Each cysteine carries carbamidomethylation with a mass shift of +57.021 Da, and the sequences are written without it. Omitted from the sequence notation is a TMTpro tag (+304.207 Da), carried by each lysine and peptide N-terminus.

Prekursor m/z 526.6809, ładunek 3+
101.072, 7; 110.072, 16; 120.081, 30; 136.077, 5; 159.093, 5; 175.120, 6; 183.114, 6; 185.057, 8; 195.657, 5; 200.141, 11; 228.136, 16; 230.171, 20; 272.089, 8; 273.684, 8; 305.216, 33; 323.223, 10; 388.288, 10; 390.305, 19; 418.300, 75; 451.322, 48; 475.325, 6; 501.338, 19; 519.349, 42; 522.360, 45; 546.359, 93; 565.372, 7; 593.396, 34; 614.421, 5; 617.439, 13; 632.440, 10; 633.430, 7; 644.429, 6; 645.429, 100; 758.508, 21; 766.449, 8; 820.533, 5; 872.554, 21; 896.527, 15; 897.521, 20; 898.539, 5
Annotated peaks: 451.32 -> y1 +K | 522.36 -> y2 +A | 593.40 -> y3 +A | 820.53 -> y5 +NL | 418.30 -> b1 +L | 546.36 -> b2 +Q | 645.43 -> b3 +V | 758.51 -> b4 +I | 872.55 -> b5 +N | 390.31 -> a1 | 617.44 -> a3 | 200.14 -> QV-CO internal | 228.14 -> QV internal | 101.07 -> imm(Q) | 305.22 -> intact tag
Possible identities:
1. LQVINLAAK - 0.99
Modifications: only the fixed ones
Elemental formula: C60[13C]14H130N14[15N]4O18
Mass error: +3.0 ppm
Bond coverage: 8 of 8
Observed mass: 1577.021 Da
Residues the ladder does not order: none

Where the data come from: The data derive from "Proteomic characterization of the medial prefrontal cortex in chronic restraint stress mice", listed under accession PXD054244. Source species: Mus musculus. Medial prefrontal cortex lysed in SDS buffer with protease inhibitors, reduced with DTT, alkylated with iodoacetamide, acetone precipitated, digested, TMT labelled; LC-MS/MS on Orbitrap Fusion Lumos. Enzymatic digestion was performed using trypsin. Spectra from Orbitrap Fusion Lumos.